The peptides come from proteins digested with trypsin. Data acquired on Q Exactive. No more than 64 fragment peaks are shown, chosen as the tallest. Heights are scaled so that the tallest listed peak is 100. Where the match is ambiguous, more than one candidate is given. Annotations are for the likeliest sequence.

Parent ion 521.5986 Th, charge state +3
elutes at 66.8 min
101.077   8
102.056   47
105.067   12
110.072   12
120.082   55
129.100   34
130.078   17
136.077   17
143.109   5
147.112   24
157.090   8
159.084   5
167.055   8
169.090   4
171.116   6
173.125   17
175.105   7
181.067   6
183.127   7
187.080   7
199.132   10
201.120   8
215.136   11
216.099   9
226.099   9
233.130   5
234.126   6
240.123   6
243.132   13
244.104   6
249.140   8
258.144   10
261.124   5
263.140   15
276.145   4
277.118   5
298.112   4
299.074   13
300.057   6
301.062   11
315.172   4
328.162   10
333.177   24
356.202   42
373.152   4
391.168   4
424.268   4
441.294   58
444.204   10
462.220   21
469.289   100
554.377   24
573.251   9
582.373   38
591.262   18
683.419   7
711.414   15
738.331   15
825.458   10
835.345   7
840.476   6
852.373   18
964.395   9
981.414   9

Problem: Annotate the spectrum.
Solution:
147.112 y1 +K
333.177 y3 +GE
462.220 y4 +E
591.262 y5 +E
738.331 y6 +F
852.373 y7 +N
981.414 y8 +E
356.202 b4
469.289 b5 +I
582.373 b6 +L
711.414 b7 +E
825.458 b8 +N
258.144 y2-H2O
444.204 y4-H2O
573.251 y5-H2O
835.345 y7-NH3
964.395 y8-NH3
441.294 a5
554.377 a6
683.419 a7
243.132 int(LE)
277.118 int(FE)
102.056 immonium E
120.082 immonium F

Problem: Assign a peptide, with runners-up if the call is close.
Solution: RAAGILENFEEGEK
Probability: 99%

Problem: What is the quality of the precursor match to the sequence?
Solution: Theory gives m/z 521.5985; the error is then +0.2 ppm.

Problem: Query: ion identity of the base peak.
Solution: The peak at m/z 469.289 comes from b5, that is, the first 5 residues (RAAGI), charge 1+.

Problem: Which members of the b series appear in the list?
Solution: b4, b5, b6, b7 and b8.